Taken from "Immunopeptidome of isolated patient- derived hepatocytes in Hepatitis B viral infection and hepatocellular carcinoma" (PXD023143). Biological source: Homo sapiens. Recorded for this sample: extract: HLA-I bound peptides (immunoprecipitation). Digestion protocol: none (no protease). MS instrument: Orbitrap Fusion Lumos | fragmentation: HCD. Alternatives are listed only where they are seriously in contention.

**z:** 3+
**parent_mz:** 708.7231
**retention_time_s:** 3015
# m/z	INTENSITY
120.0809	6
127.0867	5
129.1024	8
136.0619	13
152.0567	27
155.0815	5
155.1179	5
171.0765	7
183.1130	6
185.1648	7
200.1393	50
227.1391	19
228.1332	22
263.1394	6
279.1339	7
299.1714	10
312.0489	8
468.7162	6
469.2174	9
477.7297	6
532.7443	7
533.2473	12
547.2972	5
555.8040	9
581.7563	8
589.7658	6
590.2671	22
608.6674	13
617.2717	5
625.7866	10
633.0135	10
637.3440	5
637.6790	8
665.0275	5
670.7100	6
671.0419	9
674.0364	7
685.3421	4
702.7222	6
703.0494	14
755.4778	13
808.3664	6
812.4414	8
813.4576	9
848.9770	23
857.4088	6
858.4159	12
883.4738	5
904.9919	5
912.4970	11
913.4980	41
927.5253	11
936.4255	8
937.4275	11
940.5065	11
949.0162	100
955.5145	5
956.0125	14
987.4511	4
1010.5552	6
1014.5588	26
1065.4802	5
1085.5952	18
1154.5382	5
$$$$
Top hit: NLAEAQRQKASGDSARPVLL, probability 90%
PTMs: none
Chemical formula: C89H154N30O30
Calculated monoisotopic mass: 2123.1447 Da
Error: +1.3 ppm
Matched intensity: 51%
Bond coverage: 9 of 19
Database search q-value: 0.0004
From protein: Electrogenic aspartate/glutamate antiporter SLC25A13, mitochondrial (SLC25A13, Q9UJS0)
Fragment annotation: 755.4778 (y(7)), 927.5253 (y(9)), 1014.5588 (y(10)), 1085.5952 (y(11)), 813.4576 (y(15) 2+), 848.9770 (y(16) 2+), 913.4980 (y(17) 2+), 949.0162 (y(18) 2+), 633.0135 (y(18) 3+), 670.7100 (y(19) 3+), 228.1332 (b(2)), 299.1714 (b(3)), 555.8040 (b(10) 2+), 685.3421 (b(13) 2+), 904.9919 (y(17)-NH3 2+), 200.1393 (a(2)), 702.7222 (p-H2O 3+), 703.0494 (p-NH3 3+), 671.0419 (y(19) 3+ iso1)